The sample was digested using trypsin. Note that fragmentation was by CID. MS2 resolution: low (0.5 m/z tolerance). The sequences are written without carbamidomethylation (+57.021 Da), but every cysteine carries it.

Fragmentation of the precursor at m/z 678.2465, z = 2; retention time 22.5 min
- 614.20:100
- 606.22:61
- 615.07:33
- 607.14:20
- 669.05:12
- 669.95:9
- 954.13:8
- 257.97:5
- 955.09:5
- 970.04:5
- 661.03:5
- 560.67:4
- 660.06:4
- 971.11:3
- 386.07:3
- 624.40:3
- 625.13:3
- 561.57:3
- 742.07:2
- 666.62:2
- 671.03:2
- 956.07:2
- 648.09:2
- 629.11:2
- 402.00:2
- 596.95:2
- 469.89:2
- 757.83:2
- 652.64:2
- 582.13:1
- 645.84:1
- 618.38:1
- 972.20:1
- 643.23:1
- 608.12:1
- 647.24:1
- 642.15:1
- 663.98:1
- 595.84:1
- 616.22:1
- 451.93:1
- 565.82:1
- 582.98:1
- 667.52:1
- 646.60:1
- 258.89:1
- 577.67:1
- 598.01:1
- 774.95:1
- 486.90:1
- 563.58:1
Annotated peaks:
| m/z | ion |
|---|---|
| 386.07 | b4 |
| 614.20 | y10++ |
| 669.05 | p-H2O++ |
Best match: GAPCPDGM(+15.99)CCSK
ID confidence: 90%
Modified residues: oxidation on M8; Formula: C50H82N16O20S4; Backbone bonds with an ion: 2 of 11; Order taken from the database: G1-A2, P3-C4, P5-K12